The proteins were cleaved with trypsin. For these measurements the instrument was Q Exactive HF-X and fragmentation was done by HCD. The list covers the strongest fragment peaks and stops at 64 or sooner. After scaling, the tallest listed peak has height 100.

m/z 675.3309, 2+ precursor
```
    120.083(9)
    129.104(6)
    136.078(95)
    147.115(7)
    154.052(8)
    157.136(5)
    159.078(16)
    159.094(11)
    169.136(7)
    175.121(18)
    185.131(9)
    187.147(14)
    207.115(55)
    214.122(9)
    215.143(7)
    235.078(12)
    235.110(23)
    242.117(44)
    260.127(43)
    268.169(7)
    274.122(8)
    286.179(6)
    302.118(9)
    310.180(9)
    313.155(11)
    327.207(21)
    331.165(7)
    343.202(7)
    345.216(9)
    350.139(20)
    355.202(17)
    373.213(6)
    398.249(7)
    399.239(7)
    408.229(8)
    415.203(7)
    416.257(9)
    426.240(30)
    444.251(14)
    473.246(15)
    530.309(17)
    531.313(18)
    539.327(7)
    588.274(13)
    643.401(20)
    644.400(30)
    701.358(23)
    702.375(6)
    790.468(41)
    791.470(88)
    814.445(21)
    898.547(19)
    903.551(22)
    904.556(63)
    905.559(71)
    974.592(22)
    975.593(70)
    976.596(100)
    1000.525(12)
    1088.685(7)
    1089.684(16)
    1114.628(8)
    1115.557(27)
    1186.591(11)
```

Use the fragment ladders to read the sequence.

Converting the precursor at m/z 675.3309 (2+) to neutral mass gives 1348.647 Da.

y series, reading in from the C-terminus, initial value water plus a proton (19.018):
y1 147.115: +128.097 = K
y2 310.180: +163.065 = Y
y3 473.246: +163.066 = Y
y4 588.274: +115.028 = D
y5 701.358: +113.084 = L/I
y6 814.445: +113.087 = L/I
y7 1000.525: +186.080 = W
y8 1115.557: +115.032 = D
y9 1186.591: +71.034 = A
Spacing between the final y ion and MH+: 163.06 = Y

b-ion series, N-terminus onward, starting at 1.007 (a proton):
b2 235.110: +234.103 = maybe A + Y, or F + S, or H + P; order not shown
b3 350.139: +115.029 = D

YADWLLDYYK matches; calculated mass 1348.634 Da. The mass differences alone cannot distinguish L from I.

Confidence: 0.99
Fragment ions: imm(Y) = 136.078, a_2 = 207.115, y_8 = 1115.557, b_2 = 235.110, y_5 = 701.358, y_6 = 814.445, b_3 = 350.139, y_3 = 473.246, y_4 = 588.274, y_7 = 1000.525, imm(W) = 159.094, y_9 = 1186.591, y_2 = 310.180, y_1 = 147.115, internal DWL = 415.203, y_1-H2O = 129.104
Probably co-isolated: TGTIAIFINQIR (2+), giving b_2 = 159.078, y_1 = 175.121, b_3 = 260.127, b_4 = 373.213, b_5 = 444.251, y_4 = 530.309, y_5 = 643.401, y_6 = 790.468, y_7 = 903.551, y_8 = 974.592